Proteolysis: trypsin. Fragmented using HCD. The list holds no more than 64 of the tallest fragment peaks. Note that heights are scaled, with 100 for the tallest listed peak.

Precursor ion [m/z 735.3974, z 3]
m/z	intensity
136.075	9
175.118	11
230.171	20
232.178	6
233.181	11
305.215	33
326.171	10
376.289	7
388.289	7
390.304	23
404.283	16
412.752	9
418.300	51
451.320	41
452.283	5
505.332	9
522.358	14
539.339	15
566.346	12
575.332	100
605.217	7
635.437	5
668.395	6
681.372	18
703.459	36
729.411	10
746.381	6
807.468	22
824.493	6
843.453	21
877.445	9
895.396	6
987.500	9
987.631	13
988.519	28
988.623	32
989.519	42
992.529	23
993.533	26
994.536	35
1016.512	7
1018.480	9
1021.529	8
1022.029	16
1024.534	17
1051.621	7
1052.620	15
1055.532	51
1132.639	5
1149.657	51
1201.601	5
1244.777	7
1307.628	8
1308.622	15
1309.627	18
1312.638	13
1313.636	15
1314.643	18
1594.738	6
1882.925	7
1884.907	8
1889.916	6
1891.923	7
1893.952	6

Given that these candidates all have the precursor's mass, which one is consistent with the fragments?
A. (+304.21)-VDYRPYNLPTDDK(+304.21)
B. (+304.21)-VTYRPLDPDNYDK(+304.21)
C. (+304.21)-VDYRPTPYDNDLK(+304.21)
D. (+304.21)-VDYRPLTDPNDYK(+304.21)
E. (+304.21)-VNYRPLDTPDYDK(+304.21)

B

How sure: 99%
Ion assignments: y1 at 451.320, y2 at 566.346, y3 at 729.411, y4 at 843.453, y6 at 1055.532, b1 at 404.283, b2 at 505.332, b3 at 668.395, b4 at 824.493, b4++ at 412.752, b7 at 1149.657, b7++ at 575.332, b9++ at 681.372, b12++ at 877.445, b4-NH3 at 807.468, b7-NH3 at 1132.639, a1 at 376.289, internal-PLD at 326.171, internal-PDNYD at 605.217, imm(Y) at 136.075, tag ion at 305.215